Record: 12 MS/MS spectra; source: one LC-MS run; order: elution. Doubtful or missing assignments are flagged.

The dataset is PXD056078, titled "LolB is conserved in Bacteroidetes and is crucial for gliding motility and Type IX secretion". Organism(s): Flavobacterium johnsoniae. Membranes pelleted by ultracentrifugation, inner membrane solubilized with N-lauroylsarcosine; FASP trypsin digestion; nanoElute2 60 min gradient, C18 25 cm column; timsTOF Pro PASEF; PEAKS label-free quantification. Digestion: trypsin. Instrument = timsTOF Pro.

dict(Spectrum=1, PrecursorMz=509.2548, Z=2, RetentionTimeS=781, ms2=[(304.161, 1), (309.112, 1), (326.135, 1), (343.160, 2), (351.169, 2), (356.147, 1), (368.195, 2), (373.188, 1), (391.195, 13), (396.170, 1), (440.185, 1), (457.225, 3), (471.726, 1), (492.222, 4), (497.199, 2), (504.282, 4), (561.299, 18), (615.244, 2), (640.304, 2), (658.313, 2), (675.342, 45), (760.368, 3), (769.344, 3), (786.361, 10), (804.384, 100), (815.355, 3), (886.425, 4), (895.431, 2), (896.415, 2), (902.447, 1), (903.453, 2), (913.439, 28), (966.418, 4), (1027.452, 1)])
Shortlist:
1. NVENGISER: very high, 99%
Intensity explained: 71%
Matched peaks: 304.161: y2 | 326.135: b3-NH3 | 343.160: b3 | 391.195: y3 | 497.199: b5-NH3 | 504.282: y4 | 561.299: y5 | 658.313: y6-NH3 | 675.342: y6 | 804.384: y7 | 886.425: y8-NH3 | 903.453: y8

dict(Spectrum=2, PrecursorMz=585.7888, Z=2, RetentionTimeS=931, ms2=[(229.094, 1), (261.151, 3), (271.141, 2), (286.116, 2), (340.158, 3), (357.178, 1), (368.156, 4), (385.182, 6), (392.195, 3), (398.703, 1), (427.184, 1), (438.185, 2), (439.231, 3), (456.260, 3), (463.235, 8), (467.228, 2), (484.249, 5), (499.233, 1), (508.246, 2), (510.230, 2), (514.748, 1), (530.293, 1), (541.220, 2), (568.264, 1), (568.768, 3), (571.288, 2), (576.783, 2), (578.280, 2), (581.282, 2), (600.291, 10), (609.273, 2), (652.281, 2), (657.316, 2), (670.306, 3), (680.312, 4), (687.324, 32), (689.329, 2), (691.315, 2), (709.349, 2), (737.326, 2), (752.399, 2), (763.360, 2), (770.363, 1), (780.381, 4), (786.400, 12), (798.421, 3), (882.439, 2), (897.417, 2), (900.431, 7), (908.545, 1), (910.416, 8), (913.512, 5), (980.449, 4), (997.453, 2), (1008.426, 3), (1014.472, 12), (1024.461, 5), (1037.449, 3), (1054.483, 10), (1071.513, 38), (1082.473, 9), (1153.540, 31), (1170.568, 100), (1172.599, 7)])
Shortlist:
1. VGNNVSHAMNK: very high, 99%
Intensity explained: 70%; Peptide ends: one end was not made by the enzyme
Matched peaks: 229.094: int. NN | 261.151: y2 | 271.141: b3 | 286.116: int. GNN | 368.156: b4-NH3 | 385.182: b4 | 392.195: y3 | 463.235: y4 | 467.228: b5-NH3 | 484.249: b5 | 499.233: y9-NH3^2 | 571.288: b6 | 576.783: p-H2O^2 | 600.291: y5 | 670.306: y6-NH3 | 687.324: y6 | 691.315: b7-NH3 | 786.400: y7 | 882.439: y8-H2O | 900.431: y8 | 910.416: b9 | 997.453: y9-NH3 | 1014.472: y9 | 1024.461: b10 | 1054.483: y10-NH3 | 1071.513: y10 | 1170.568: p

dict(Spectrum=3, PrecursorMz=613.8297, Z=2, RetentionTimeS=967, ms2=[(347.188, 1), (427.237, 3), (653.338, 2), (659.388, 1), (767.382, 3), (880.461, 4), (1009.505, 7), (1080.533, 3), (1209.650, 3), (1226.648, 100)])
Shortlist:
1. RGVNPENLEAK: very high, 99%
Intensity explained: 97%; Peptide ends: one end was not made by the enzyme
Matched peaks: 347.188: y3 | 427.237: b4 | 653.338: b6 | 767.382: b7 | 880.461: b8 | 1009.505: b9 | 1080.533: b10 | 1226.648: p

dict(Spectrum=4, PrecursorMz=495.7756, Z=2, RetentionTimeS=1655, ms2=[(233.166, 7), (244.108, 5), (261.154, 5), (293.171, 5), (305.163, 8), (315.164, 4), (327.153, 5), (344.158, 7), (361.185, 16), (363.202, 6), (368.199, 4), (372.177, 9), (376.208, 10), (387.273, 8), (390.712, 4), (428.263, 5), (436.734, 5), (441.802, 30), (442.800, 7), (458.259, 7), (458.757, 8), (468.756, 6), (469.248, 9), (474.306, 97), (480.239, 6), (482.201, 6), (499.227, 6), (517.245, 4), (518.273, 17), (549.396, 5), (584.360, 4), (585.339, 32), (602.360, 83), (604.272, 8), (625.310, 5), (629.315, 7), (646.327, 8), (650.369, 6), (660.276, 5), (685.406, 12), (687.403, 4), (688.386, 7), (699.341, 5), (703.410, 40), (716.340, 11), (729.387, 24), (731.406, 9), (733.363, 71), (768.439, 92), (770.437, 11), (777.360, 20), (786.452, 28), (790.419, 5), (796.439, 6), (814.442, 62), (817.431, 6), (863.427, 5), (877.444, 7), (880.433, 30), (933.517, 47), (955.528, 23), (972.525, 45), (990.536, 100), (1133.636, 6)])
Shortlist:
1. GFT[-18.0106]TQSLVR: moderate, 80%
2. GFTT[-18.0106]QSLVR: very low, 10%
Matched peaks (best match): 293.171: y5-NH3^2 | 387.273: y3 | 458.259: y8-H2O^2 | 458.757: y8-NH3^2 | 474.306: y4 | 499.227: b5-H2O | 517.245: b5 | 584.360: y5-H2O | 585.339: y5-NH3 | 602.360: y5 | 604.272: b6 | 685.406: y6-H2O | 699.341: b7-H2O | 703.410: y6 | 768.439: y7-H2O | 786.452: y7 | 933.517: y8 | 990.536: p

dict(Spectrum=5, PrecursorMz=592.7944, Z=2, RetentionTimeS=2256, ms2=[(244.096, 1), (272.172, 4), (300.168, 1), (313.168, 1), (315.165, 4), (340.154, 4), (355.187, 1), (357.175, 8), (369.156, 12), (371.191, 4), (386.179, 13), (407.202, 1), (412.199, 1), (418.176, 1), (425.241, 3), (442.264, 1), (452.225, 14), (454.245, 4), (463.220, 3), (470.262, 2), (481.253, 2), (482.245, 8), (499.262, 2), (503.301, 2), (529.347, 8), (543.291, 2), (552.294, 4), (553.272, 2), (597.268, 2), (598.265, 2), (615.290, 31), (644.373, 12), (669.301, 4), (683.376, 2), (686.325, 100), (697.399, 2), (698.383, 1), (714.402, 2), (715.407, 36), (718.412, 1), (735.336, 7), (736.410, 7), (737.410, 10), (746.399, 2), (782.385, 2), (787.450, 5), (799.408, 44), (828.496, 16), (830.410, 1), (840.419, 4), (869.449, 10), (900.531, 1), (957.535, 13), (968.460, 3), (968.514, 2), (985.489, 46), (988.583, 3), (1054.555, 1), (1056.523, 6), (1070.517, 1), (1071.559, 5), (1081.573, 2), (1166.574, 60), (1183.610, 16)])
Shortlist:
1. QAWIAYYNR: very high, 99%
Intensity explained: 50%; Peptide ends: one end was not made by the enzyme
Matched peaks: 300.168: int. WI | 369.156: b3-NH3 | 386.179: b3 | 452.225: y3 | 481.253: b4-H2O | 499.262: b4 | 552.294: b5-H2O | 553.272: b5-NH3 | 598.265: y4-NH3 | 615.290: y4 | 669.301: y5-NH3 | 686.325: y5 | 782.385: y6-NH3 | 799.408: y6 | 968.460: y7-NH3 | 985.489: y7 | 1056.523: y8

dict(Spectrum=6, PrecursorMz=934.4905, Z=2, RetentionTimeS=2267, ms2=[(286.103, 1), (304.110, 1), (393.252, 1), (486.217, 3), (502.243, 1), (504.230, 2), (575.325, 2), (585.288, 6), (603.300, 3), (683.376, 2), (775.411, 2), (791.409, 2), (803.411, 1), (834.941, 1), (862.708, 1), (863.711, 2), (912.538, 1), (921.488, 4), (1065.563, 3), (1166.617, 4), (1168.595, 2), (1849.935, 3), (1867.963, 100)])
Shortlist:
1. TVSSEVVTGSPDKSTFVK: high, 90%
Intensity explained: 86%; Peptide ends: one end was not made by the enzyme
Matched peaks: 393.252: y3 | 486.217: b5-H2O | 504.230: b5 | 585.288: b6-H2O | 603.300: b6 | 803.411: b8 | 921.488: y8 | 1065.563: y10 | 1166.617: y11 | 1867.963: p

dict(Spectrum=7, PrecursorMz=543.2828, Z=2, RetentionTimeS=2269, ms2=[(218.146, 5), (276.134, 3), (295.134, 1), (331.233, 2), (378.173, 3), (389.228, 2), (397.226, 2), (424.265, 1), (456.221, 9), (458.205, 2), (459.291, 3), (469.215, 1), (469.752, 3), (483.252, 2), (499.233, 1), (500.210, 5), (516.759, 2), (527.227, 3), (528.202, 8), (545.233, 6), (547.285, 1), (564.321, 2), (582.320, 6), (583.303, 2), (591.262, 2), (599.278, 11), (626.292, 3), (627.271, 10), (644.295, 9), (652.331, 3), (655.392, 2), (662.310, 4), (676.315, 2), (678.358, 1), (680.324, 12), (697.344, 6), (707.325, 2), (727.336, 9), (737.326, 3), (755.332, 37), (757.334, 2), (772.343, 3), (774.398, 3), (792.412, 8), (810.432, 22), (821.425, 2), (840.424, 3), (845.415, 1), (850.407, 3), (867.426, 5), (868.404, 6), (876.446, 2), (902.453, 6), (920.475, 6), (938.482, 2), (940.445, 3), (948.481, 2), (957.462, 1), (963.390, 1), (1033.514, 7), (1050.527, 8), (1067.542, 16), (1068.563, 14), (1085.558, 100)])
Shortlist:
1. FQLDVQIAK + an aluminium ion in place of three protons (+23.958 Da) (site open): high, 90%
Matched peaks: 218.146: y2 | 276.134: b2 | 331.233: y3 | 459.291: y4 | 469.752: y8^2 | 500.210: a4 | 528.202: b4 | 599.278: a5 | 627.271: b5 | 680.324: y6-NH3 | 697.344: y6 | 727.336: a6 | 737.326: b6-H2O | 755.332: b6 | 792.412: y7-H2O | 810.432: y7 | 850.407: b7-H2O | 868.404: b7 | 920.475: y8-H2O | 938.482: y8 | 1085.558: p

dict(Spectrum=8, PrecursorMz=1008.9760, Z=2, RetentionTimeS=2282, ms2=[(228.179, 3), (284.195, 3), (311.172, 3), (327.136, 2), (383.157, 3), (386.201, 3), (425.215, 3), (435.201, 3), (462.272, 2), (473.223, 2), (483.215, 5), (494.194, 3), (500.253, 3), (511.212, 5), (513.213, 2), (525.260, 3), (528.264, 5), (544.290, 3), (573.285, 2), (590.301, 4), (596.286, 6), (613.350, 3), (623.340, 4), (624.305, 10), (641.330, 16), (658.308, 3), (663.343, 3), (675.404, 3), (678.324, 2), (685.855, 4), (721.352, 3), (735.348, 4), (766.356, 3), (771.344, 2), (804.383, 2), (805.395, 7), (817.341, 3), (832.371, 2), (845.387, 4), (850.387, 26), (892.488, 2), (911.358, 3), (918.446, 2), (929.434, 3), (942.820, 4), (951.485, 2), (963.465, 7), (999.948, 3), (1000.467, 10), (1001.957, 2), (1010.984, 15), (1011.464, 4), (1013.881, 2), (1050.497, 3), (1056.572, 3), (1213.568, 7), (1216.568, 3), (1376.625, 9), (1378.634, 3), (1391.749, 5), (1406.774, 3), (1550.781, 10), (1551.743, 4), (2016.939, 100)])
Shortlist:
1. NENGLIYYSLN[+0.9840]GSSEEVK: high, 90%
Intensity explained: 56%
Matched peaks: 284.195: int. GLI | 473.223: y9-H2O^2 | 511.212: b5-NH3 | 573.285: y5-H2O | 624.305: b6-NH3 | 641.330: b6 | 678.324: y6 | 735.348: y7 | 804.383: b7 | 832.371: y8-H2O | 850.387: y8 | 963.465: y9 | 1000.467: p-NH3^2 | 1050.497: y10 | 1213.568: y11 | 1376.625: y12 | 2016.939: p

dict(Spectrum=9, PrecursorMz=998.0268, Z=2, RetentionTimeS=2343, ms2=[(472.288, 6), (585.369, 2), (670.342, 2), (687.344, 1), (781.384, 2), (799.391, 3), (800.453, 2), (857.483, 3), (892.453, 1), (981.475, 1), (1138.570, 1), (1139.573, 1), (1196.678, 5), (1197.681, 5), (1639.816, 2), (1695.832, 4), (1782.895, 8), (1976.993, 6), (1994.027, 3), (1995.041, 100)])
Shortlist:
1. LVSGPESQ[+0.9840]PEIGNTLPLSR: high, 90%
Intensity explained: 90%
Matched peaks: 472.288: y4 | 585.369: y5 | 670.342: b7 | 781.384: b8-H2O | 799.391: b8 | 800.453: y7 | 857.483: y8 | 1138.570: b11 | 1139.573: b11 13C | 1196.678: y11 | 1197.681: y11 13C | 1695.832: y16 | 1782.895: y17 | 1995.041: p

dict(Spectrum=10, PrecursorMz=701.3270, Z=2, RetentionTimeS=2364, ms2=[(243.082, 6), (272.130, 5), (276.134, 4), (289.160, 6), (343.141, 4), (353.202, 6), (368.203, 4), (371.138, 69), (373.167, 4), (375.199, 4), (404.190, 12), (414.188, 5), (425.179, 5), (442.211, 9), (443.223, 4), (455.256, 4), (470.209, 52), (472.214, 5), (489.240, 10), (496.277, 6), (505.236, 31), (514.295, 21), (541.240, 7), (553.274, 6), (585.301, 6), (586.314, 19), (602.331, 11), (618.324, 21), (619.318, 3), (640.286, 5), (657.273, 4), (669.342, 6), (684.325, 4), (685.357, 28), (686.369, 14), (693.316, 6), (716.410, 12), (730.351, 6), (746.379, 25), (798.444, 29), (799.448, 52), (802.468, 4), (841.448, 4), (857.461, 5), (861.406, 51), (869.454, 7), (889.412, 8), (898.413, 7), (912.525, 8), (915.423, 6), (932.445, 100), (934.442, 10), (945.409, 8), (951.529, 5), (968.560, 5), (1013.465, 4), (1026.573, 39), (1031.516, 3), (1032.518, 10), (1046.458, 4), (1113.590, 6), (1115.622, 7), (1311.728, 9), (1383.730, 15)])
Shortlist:
1. C[+39.9949]VQVADQLTDNR: moderate, 75%
Matched peaks: 243.082: b2 | 272.130: y2-NH3 | 289.160: y2 | 343.141: a3 | 371.138: b3 | 404.190: y3 | 442.211: a4 | 470.209: b4 | 505.236: y4 | 541.240: b5 | 618.324: y5 | 746.379: y6 | 861.406: y7 | 915.423: y8-NH3 | 932.445: y8 | 1031.516: y9

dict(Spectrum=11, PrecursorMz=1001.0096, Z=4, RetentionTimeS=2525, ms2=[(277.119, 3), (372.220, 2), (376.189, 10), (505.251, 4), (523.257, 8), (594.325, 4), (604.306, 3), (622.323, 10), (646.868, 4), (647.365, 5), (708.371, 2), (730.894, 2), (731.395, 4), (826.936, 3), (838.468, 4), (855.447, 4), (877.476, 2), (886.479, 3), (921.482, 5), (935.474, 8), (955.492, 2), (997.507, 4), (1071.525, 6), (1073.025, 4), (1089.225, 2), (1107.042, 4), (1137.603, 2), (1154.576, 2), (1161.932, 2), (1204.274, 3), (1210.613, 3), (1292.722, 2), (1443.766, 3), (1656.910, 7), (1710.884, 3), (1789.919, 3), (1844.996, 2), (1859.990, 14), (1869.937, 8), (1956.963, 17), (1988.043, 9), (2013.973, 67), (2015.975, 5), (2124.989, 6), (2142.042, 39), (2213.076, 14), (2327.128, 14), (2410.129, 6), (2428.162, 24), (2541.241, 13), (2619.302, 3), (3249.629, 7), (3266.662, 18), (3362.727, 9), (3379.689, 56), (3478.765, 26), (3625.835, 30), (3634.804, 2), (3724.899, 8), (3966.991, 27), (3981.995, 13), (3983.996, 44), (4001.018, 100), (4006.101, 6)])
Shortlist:
1. EFVFVNN[+0.9840]GTKPLIITNAQGSC[+57.0215]GC[+57.0215]TVPTSPKEPIAPGAK: moderate, 70%
2. EFVFVN[+0.9840]NGTKPLIITNAQGSC[+57.0215]GC[+57.0215]TVPTSPKEPIAPGAK: very low, 15%
Matched peaks (best match): 277.119: b2 | 372.220: y4 | 376.189: b3 | 505.251: b4-H2O | 523.257: b4 | 594.325: a5 | 604.306: b5-H2O | 622.323: b5 | 646.868: y13^2 | 647.365: y13^2 13C | 730.894: b13^2 | 731.395: b13^2 13C | 826.936: y16^2 | 855.447: y17^2 | 886.479: b16-NH3^2 | 921.482: b17-H2O^2 | 935.474: y18^2 | 955.492: y28^3 | 1071.525: y21^2 | 1089.225: y32^3 | 1107.042: y22^2 | 1210.613: b34^3 | 1292.722: y13 | 1443.766: b13-NH3 | 1656.910: b15-H2O | 1859.990: b17 | 1869.937: y18 | 1956.963: y19 | 1988.043: b18 | 2013.973: y20 | 2124.989: y21-NH3 | 2142.042: y21 | 2213.076: y22 | 2327.128: y23 | 2410.129: y24-H2O | 2428.162: y24 | 2541.241: y25 | 3362.727: y33-NH3 | 3379.689: y33 | 3478.765: y34 | 3625.835: y35 | 3724.899: y36 | 4001.018: p

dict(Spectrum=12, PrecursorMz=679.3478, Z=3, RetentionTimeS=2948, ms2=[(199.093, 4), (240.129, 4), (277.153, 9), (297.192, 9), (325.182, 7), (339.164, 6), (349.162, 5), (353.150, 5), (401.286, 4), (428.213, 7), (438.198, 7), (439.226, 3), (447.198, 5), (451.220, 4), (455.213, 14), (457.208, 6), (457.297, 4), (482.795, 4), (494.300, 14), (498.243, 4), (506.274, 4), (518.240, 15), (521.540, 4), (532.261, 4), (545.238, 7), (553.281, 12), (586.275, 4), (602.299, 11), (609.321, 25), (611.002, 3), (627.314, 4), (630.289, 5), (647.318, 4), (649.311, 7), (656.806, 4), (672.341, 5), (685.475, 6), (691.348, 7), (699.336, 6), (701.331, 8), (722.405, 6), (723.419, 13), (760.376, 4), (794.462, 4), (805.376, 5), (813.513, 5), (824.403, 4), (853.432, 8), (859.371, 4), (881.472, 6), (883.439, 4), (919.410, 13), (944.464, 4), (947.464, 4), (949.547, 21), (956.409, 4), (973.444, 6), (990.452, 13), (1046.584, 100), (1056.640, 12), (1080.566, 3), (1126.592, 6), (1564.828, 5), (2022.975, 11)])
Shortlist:
1. GGSASIFANNAPGGIIN[+0.9840]FISK: high, 90%
Intensity explained: 42%
Matched peaks: 447.198: int. FANN | 494.300: y4 | 602.299: b7-H2O | 609.321: y5 | 691.348: b8 | 722.405: y6 | 805.376: b9 | 919.410: b10 | 949.547: y9 | 973.444: b11-NH3 | 990.452: b11 | 1046.584: y10